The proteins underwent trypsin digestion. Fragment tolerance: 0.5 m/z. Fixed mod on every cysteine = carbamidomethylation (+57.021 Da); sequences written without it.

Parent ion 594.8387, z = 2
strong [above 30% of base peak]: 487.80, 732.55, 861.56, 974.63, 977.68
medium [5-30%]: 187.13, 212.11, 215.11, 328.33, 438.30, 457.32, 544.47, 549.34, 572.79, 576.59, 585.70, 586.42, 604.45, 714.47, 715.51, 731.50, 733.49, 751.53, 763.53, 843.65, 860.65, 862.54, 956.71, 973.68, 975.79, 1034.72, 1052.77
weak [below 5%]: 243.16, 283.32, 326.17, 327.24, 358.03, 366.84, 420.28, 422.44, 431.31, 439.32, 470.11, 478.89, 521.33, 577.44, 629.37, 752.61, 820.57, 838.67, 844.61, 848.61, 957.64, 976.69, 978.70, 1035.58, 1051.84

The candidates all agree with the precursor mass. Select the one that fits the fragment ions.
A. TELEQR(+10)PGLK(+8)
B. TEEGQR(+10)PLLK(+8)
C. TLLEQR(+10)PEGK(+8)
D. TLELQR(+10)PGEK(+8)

C fits best.

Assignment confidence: very strong
Annotation: 212.11 [y2] | 438.30 [y4] | 604.45 [y5] | 732.55 [y6] | 366.84 [y6 2+] | 861.56 [y7] | 431.31 [y7 2+] | 974.63 [y8] | 487.80 [y8 2+] | 544.47 [y9 2+] | 215.11 [b2] | 328.33 [b3] | 457.32 [b4] | 751.53 [b6] | 848.61 [b7] | 977.68 [b8] | 1034.72 [b9] | 420.28 [y4-H2O] | 714.47 [y6-H2O] | 843.65 [y7-H2O] | 956.71 [y8-H2O] | 187.13 [a2] | 585.70 [p-H2O 2+] | 752.61 [b6 isotope] | 862.54 [y7 isotope] | 975.79 [y8 isotope] | 978.70 [b8 isotope] | 1035.58 [b9 isotope]